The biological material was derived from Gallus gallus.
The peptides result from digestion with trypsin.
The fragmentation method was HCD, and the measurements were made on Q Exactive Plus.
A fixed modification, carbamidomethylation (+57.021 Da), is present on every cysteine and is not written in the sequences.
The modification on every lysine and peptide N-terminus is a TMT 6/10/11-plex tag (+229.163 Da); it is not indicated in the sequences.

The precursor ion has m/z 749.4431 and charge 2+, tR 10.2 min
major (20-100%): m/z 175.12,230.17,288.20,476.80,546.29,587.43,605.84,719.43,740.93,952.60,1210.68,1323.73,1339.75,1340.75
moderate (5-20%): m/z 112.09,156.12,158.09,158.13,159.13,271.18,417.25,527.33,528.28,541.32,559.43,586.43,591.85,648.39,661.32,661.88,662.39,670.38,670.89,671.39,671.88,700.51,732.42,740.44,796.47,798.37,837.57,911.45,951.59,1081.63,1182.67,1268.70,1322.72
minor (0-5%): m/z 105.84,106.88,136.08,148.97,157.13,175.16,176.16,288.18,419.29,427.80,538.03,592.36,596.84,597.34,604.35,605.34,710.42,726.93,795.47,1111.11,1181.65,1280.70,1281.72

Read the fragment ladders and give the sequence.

The neutral mass calculated from the precursor m/z 749.4431 and charge 2+ is 1496.872 Da.

Here is the y series, read from the C-terminus and starting from water plus a proton (19.018):
y1 175.12: +156.10 = R
y2 288.20: +113.08 = L/I
y3 417.25: +129.05 = E
y4 546.29: +129.04 = E
y5 661.32: +115.03 = D
y6 798.37: +137.05 = H
y7 911.45: +113.08 = L/I
Gap between the last y ion and the whole peptide (MH+): 586.43 = K(+229.16) with the terminal +229.16

b-ion series, N-terminus onward, starting at 1.007 (a proton):
b1 587.43: +586.42 = K(+229.16) with the terminal +229.16
b2 700.51: +113.08 = L/I
b3 837.57: +137.06 = H
b4 952.60: +115.03 = D
b5 1081.63: +129.03 = E
b6 1210.68: +129.05 = E
Between the last b ion and the whole peptide (MH+ - H2O): 269.19 = a gap that could be L/I + R

Sequence matched: KLHDEEIR (theoretical mass 1496.872 Da). These steps cannot tell L from I.

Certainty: 0.99
Marked peaks: 112.09 [immonium R-NH3], 158.09 [y1-NH3], 175.12 [y1], 230.17 [tag ion], 271.18 [y2-NH3], 288.20 [y2], 417.25 [y3], 476.80 [b4++], 528.28 [y4-H2O], 541.32 [b5++], 546.29 [y4], 559.43 [a1], 587.43 [b1], 596.84 [b6-H2O++], 597.34 [b6-NH3++], 605.84 [b6++], 661.32 [y5], 662.39 [b7++], 700.51 [b2], 740.44 [precursor-H2O++], 740.93 [precursor-NH3++], 798.37 [y6], 837.57 [b3], 911.45 [y7], 952.60 [b4], 1081.63 [b5], 1210.68 [b6]